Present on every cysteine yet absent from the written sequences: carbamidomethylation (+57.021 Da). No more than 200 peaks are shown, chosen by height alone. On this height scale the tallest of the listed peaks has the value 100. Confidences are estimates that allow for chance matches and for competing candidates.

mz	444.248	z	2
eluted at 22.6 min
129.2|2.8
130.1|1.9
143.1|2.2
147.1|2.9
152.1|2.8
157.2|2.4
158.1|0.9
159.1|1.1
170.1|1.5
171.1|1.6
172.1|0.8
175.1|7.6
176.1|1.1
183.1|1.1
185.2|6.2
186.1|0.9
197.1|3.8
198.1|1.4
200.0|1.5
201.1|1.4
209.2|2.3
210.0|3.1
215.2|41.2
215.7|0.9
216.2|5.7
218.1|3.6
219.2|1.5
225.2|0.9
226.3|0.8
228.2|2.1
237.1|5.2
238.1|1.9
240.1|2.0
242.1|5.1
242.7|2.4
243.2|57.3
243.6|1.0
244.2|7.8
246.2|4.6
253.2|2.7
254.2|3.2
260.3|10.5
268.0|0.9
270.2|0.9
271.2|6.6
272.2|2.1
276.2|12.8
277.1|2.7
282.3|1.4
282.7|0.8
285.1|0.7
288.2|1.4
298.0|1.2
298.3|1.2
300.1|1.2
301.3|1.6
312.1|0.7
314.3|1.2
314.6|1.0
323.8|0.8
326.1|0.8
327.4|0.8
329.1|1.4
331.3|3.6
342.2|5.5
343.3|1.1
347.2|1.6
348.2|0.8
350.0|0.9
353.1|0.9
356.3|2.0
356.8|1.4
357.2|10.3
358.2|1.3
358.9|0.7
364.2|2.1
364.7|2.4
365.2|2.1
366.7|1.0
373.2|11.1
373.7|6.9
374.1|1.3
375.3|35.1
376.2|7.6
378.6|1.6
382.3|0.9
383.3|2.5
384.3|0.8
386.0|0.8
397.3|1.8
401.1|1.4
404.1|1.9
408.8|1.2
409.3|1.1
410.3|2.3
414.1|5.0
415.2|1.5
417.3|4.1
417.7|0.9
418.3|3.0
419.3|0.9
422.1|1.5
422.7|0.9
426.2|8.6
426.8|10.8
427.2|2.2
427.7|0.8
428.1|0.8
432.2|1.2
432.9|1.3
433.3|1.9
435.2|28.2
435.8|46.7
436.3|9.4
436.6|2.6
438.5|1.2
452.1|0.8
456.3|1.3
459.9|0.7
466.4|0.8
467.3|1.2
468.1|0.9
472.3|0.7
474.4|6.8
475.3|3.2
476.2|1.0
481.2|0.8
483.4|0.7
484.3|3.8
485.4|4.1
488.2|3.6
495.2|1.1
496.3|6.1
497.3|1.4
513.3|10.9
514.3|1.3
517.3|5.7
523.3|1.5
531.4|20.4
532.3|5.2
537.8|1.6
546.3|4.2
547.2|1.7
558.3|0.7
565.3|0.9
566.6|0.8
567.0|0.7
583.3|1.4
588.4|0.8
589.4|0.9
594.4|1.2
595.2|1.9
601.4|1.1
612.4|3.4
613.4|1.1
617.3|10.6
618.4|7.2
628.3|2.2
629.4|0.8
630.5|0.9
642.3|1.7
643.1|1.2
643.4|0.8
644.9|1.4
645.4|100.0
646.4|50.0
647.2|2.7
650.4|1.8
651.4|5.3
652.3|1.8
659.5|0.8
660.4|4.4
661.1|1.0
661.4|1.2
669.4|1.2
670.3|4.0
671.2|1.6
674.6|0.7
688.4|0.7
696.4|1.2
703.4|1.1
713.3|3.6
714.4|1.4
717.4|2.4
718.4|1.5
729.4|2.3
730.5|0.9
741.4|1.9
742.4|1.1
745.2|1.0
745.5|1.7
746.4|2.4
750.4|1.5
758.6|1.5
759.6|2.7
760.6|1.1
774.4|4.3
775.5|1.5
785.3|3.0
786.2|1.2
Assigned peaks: y1-H2O (157.2), y1 (175.1), a2 (215.2), b2 (243.2), y2 (276.2), b3 (357.2), b3 M+1 (358.2), y3 (375.3), y3 M+1 (376.2), prec-H2O 2+ (435.2), y4 (474.4), b5-NH3 (496.3), b5-NH3 M+1 (497.3), b5 (513.3), b5 M+1 (514.3), y5 (531.4), y5 M+1 (532.3), b6 (612.4), b6 M+1 (613.4), y6 (645.4), y6 M+1 (646.4), y7 (774.4), y7 M+1 (775.5)
Sequence: LENGVVTR 0.99
Modifications: none
Elemental formula: C37H66N12O13
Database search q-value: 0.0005
From protein: HIG1 domain-containing protein (AB1Y20_001043, A0AB34KCE9)
Species: Prymnesium parvum
Neutral mass: 886.481 Da

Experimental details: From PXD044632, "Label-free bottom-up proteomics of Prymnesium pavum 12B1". Sample species: Prymnesium parvum. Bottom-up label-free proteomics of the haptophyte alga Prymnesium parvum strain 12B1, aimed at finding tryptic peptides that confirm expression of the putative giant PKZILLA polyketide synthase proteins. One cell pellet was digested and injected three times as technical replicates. Digest: trypsin. Setup: Orbitrap Fusion, CID. MS2 resolution: low (0.5 m/z tolerance).